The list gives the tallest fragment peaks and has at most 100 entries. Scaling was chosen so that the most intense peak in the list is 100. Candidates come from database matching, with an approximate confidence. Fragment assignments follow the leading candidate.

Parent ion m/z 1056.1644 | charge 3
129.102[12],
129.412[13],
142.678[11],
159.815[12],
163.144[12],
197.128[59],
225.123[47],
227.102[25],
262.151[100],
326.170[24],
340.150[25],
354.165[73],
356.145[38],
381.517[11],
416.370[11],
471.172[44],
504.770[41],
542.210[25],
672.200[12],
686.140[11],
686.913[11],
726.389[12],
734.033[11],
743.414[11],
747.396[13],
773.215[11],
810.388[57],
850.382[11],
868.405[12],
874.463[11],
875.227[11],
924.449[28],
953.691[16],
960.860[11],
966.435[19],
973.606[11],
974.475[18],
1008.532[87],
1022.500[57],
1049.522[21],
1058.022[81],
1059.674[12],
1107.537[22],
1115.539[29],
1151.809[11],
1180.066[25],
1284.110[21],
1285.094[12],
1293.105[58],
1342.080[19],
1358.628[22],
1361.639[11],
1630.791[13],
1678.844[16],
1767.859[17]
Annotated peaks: 262.151 y2 +SR, 743.414 y6, 1008.532 y8 +HQ, 504.770 y8++, 810.388 y12++, 924.449 y14++ +LD, 1022.500 y16++ +PV, 1058.022 y17++ +A, 1115.539 y18++ +D, 1180.066 y19++ +E, 1293.105 y21++ +PE, 225.123 b2 +[Gln->pyro-Glu]-QL, 354.165 b3 +E, 726.389 y6-NH3, 1284.110 y21-H2O++, 197.128 a2, 326.170 a3, 227.102 internal PE, 356.145 internal PEE, 471.172 internal DPEE, 542.210 internal PEEDA
Putative peptide: [Gln->pyro-Glu]-QLELDPEEDAPVLDWFYDHQPLRDSR (prob. 90%)
Backbone bonds with an ion: 12 of 25
Protein: Pre-mRNA-processing-splicing factor 8 (PRPF8, Q6P2Q9)
Taxon: Homo sapiens
Observed mass: 3165.471 Da
Order not fixed by the main ion series: Q1-L2, L4-D5, P6-E7, P11-V12, L13-D14, W15-D18, H19-Q20, P21-D24, S25-R26

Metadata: Source organism: Homo sapiens. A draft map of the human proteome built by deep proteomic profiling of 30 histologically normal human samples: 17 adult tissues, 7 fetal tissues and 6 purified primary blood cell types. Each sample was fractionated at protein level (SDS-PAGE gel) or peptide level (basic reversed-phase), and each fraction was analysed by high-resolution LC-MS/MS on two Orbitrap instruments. Recorded for this sample: clinical group: histologically normal; time: fetal; material: ovary; extract: basic reversed-phase peptide fractionation; method: basic reversed-phase fractionation, LTQ Orbitrap Elite; fraction: 24. Precursor fragmentation: HCD.